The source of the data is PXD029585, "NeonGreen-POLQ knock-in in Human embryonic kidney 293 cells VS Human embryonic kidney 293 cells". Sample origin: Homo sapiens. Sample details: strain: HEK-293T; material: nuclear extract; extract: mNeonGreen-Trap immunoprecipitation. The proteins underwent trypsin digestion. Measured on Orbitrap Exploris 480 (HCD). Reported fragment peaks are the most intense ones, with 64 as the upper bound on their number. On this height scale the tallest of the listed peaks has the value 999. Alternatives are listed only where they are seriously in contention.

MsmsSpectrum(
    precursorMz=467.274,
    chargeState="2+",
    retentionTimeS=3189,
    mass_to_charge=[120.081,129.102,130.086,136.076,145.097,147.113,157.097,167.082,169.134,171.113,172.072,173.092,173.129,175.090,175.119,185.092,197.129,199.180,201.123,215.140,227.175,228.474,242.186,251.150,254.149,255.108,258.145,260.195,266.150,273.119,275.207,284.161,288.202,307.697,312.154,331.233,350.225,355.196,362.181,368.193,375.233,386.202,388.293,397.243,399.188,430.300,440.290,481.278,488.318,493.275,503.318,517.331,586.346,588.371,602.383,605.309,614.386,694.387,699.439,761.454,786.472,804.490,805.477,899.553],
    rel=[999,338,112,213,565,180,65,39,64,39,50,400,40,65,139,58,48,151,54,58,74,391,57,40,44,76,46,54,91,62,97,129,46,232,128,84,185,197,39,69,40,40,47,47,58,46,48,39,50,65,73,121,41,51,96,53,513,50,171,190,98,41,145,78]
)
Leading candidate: TAFPSVALK
Estimated probability: 99%
Lower-ranked matches: nothing close
Elemental formula: C44H72N10O12
Calculated monoisotopic mass: 932.5331 Da
Intensity explained: 57%
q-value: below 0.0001
Protein's organism: Homo sapiens
Precursor neutral mass: 932.533 Da
Residues the ladder does not order: T1-A2
Ions assigned: 120.081 F immonium, 129.102 y1-H2O, 130.086 y1-NH3, 145.097 a2, 147.113 y1, 157.097 int PS-CO, 167.082 int PS-H2O, 171.113 int VA, 173.092 b2, 185.092 int PS, 242.186 y2-H2O, 258.145 int SVA, 260.195 y2, 266.150 int PSV-H2O, 284.161 int PSV, 307.697 y6++, 331.233 y3, 355.196 int PSVA, 430.300 y4, 517.331 y5, 614.386 y6, 761.454 y7
Probable co-eluting peptide: NGTLILSPVDIKK, charge 3, m/z 466.62; its peaks: 172.072 b2, 273.119 b3, 275.207 y2, 386.202 b4, 388.293 y3, 503.318 y4, 602.383 y5, 699.439 y6, 786.472 y7, 899.553 y8